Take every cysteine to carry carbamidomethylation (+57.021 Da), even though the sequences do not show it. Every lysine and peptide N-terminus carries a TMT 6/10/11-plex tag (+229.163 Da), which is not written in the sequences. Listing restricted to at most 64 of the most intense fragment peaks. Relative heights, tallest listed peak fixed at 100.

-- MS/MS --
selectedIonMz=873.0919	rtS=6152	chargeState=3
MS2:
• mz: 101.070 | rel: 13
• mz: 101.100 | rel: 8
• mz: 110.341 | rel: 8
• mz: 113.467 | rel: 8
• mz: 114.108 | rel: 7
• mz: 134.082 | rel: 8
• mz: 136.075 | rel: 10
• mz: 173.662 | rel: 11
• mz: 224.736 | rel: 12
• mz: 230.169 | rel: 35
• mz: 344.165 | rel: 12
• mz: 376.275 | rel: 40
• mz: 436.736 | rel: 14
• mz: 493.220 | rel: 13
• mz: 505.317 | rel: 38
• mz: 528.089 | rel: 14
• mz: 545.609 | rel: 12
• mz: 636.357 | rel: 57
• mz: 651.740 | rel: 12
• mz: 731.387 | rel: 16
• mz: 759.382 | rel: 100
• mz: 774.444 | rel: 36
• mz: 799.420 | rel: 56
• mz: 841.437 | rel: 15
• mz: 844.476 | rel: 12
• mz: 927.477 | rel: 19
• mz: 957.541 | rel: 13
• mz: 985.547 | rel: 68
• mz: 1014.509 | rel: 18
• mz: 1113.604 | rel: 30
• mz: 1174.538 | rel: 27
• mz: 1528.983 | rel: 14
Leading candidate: QEASNLLQESNCSQYMEK - 99%
Chemical formula: C103[13C]8H179N27[15N]2O39S2 | Explained intensity: 70% | Cleavages seen: 10 of 17 | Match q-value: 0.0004 | Source protein: Cullin family profile domain-containing protein (CUL2, A0ABI7XTT1) | Protein positions: 221-238 | Species: Felis catus | Measured neutral mass: 2616.254 Da | Stretches of unproven order: Q1-N5, E9-N11
Assignments:
ion	m/z
y1	376.275
y2	505.317
y3	636.357
y4	799.420
y5	927.477
y6	1014.509
y7	1174.538
b5	759.382
b7	985.547
b8	1113.604
a5	731.387
imm Q	101.070
imm Y	136.075
whole tag	230.169

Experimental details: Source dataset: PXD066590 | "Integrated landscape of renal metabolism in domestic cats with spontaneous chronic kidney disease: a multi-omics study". The sample was obtained from Felis catus. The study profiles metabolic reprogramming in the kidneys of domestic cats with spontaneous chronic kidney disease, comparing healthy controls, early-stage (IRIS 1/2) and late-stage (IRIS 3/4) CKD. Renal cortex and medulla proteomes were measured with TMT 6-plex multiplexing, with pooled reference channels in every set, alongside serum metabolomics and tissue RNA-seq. Cleavage enzyme: trypsin. MS instrument: Orbitrap Fusion Lumos.